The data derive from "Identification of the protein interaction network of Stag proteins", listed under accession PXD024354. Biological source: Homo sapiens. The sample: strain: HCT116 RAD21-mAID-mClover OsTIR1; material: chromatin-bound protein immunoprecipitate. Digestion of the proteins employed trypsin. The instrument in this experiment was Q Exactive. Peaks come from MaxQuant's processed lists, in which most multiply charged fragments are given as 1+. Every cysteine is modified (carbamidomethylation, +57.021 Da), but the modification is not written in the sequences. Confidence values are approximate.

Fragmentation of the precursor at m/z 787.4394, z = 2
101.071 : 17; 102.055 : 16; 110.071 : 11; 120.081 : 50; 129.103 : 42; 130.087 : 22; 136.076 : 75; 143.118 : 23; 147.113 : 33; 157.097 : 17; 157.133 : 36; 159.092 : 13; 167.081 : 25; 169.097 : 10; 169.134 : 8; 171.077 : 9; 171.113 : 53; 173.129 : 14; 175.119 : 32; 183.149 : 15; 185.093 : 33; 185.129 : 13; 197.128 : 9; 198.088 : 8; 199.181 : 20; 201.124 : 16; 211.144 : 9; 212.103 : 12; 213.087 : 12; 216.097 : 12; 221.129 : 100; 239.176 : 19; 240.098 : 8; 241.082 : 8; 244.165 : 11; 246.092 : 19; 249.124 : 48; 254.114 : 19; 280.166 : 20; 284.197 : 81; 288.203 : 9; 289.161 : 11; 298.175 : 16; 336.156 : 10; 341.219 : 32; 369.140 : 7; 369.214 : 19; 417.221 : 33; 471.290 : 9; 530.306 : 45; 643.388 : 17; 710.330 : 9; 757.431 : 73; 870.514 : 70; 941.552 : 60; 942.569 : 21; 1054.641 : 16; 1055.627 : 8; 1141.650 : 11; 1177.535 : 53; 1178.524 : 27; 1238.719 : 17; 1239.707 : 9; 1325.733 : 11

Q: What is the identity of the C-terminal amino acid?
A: R, arginine.

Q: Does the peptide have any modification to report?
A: No.

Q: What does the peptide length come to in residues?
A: The peptide is 14 residues long.

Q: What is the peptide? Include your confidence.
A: TFSPSLALNIIQNR [0.99]

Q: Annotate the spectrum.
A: 101.071 [imm. Q] | 120.081 [imm. F] | 175.119 [y1] | 221.129 [a2] | 249.124 [b2] | 280.166 [int(PSL-H2O)] | 289.161 [y2] | 298.175 [int(PSL)] | 336.156 [b3] | 341.219 [int(LNI)] | 369.214 [int(PSLA)] | 417.221 [y3] | 530.306 [y4] | 643.388 [y5] | 757.431 [y6] | 870.514 [y7] | 941.552 [y8] | 1054.641 [y9] | 1238.719 [y11]

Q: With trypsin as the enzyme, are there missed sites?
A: None present.

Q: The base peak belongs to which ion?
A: Ion: a2. m/z: 221.129. Corresponds to the first 2 residues (TF), charge 1+, minus CO.

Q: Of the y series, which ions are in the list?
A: y1, y2, y3, y4, y5, y6, y7, y8, y9 and y11.

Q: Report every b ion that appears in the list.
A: b2 and b3.